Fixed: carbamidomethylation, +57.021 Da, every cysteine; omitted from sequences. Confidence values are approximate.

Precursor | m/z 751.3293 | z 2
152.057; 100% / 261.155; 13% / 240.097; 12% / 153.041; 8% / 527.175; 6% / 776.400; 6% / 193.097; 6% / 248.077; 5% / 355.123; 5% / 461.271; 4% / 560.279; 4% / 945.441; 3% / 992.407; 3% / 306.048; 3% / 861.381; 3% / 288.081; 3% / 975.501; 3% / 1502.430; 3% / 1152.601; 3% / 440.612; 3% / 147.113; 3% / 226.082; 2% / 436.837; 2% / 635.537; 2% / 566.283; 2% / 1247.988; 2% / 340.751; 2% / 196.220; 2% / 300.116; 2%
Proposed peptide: (-17.03)-QQDGDAQWETVNK - 0.99
PTMs: cyclisation to pyroglutamate on the N-terminus
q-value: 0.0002
Order not shown by the fragments: Q1-Q2, G4-D5, A6-Q7, W8-E9, T10-V11
Marked peaks: 147.113: y1+, 240.097: b2+, 261.155: y2+, 288.081: int(DGD), 355.123: b3+, 461.271: y4+, 527.175: b5+, 776.400: y6+, 975.501: y8+

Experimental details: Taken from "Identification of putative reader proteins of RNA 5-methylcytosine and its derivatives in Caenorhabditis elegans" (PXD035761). The origin of the sample is Caenorhabditis elegans. For digestion, trypsin was used. These spectra were measured on Q Exactive. Multiply charged fragments may be listed at their singly charged m/z, since the data were charge-deconvoluted.